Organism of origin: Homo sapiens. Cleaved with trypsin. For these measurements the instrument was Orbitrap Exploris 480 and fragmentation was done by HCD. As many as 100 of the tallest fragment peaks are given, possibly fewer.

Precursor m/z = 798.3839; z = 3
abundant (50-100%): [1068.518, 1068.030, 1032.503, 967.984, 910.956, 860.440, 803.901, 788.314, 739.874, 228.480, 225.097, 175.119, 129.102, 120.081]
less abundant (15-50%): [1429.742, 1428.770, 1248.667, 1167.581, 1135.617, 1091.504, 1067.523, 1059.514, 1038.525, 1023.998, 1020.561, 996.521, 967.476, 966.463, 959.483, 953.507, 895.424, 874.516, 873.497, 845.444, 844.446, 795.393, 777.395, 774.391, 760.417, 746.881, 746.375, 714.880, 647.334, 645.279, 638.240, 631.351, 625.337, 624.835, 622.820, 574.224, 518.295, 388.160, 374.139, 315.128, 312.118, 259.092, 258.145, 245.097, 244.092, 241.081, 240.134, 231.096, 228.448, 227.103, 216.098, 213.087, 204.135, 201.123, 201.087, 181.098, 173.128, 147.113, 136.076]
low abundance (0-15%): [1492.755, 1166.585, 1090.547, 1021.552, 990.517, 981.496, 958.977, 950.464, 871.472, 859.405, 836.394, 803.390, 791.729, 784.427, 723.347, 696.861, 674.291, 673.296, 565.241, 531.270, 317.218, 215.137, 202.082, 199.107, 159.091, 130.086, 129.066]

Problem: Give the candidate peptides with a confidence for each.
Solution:
- EEAENTLQSFRQDVDNASLAR (99%)

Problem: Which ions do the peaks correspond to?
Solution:
ion	m/z
y1	175.12
y6	631.35
y7	746.38
y8	845.44
y11^2+	622.82
y13^2+	739.87
y14^2+	803.90
y15^2+	860.44
y16^2+	910.96
y17^2+	967.98
y18^2+	1032.50
y19^2+	1068.03
b2	259.09
y14-NH3^2+	795.39
y17-H2O^2+	958.98
y17-NH3^2+	959.48
y18-NH3^2+	1024.00
y19-NH3^2+	1059.51
b2-H2O	241.08
b3-H2O	312.12
a2	231.10
internal AEN	315.13
imm. F	120.08